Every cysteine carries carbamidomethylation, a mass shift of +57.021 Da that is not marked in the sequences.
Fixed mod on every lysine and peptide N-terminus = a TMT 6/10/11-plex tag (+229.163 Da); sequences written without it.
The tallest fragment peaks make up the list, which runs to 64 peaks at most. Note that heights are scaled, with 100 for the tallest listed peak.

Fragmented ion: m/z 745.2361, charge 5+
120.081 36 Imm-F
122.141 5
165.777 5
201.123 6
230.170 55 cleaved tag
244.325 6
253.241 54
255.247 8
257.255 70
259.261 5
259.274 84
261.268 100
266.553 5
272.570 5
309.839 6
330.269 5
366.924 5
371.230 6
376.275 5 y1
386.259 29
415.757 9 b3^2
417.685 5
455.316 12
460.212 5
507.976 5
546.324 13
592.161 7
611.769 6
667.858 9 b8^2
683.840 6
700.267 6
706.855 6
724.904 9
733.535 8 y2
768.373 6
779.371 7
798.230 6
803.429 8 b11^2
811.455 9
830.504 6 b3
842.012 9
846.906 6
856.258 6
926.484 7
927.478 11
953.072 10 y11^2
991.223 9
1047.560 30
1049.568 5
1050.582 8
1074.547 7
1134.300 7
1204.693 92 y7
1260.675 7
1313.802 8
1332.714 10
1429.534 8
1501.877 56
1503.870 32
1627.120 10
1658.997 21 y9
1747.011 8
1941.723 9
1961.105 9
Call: KQDNGEGFLGTVIFVPKPGSDDKK 0.90
PTMs: only the fixed ones
Mass error: +0.3 ppm
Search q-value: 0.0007
From protein: Poly [ADP-ribose] polymerase (MGAL_10B083871, A0A8B6CDI4)
Species: Mytilus galloprovincialis
Measured neutral mass: 3721.144 Da

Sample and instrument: The sample under study is from Mytilus galloprovincialis. Protease used: trypsin. MS instrument: LTQ Orbitrap Elite.